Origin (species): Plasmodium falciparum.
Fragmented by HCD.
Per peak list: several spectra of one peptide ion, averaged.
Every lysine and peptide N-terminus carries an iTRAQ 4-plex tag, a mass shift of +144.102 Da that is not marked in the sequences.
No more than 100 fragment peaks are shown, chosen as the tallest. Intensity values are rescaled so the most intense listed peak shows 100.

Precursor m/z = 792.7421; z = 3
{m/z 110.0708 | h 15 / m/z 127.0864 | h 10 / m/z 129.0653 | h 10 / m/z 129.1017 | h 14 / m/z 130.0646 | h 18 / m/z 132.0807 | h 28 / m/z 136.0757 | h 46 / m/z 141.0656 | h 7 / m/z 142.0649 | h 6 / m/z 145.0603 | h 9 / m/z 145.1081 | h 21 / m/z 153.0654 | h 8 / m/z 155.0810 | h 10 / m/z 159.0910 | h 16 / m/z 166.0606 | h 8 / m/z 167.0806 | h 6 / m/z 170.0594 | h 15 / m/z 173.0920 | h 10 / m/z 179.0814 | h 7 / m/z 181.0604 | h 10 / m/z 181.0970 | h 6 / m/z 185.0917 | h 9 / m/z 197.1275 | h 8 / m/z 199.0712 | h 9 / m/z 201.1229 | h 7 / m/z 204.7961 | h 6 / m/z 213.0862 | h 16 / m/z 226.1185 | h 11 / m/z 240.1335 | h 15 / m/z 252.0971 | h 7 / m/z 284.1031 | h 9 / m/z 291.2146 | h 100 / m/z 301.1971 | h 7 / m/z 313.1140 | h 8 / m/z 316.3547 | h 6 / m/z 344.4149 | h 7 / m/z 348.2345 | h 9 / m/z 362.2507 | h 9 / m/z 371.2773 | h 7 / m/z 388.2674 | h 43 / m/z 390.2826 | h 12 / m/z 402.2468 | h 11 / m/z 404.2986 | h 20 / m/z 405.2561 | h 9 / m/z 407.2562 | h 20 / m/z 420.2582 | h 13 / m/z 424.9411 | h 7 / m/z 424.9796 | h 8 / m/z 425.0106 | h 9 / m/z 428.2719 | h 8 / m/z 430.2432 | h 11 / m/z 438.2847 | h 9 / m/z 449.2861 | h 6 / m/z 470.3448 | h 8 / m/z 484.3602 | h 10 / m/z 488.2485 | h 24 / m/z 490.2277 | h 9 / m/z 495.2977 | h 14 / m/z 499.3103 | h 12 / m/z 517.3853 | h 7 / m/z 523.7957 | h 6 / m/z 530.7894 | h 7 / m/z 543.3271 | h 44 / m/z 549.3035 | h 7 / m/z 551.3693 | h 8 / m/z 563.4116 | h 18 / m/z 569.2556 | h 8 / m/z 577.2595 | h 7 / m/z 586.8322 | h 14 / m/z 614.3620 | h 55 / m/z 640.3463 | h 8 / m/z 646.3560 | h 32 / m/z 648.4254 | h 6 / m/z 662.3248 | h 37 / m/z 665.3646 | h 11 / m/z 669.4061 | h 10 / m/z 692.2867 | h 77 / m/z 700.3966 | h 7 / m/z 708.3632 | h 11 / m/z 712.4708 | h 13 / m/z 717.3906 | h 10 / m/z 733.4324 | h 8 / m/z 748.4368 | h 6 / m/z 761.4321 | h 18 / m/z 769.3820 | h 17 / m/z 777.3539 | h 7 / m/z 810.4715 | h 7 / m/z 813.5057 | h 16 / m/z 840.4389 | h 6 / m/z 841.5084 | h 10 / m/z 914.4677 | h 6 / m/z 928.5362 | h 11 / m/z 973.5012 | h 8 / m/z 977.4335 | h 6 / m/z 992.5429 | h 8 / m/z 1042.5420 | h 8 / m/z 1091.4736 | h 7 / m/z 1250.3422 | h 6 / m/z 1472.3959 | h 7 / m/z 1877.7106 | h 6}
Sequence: ESESDVWNLLMDSYKK (99%)
Calculated mass: 2375.2044 Da; Matched intensity: 28%; Bonds covered: 10 of 15; Order not shown by the fragments: E1-E3, V6-W7, L10-M11, S13-Y14
Annotated peaks:
mz,ion
136.0757,imm(Y)
145.1081,whole tag
159.0910,imm(W)
291.2146,y1
407.2562,y4 2+
490.2277,b3
563.4116,y2
577.2595,b4
586.8322,y7 2+
692.2867,b5
700.3966,y9 2+
813.5057,y4
928.5362,y5
977.4335,b7
1042.5420,y6-NH3
1091.4736,b8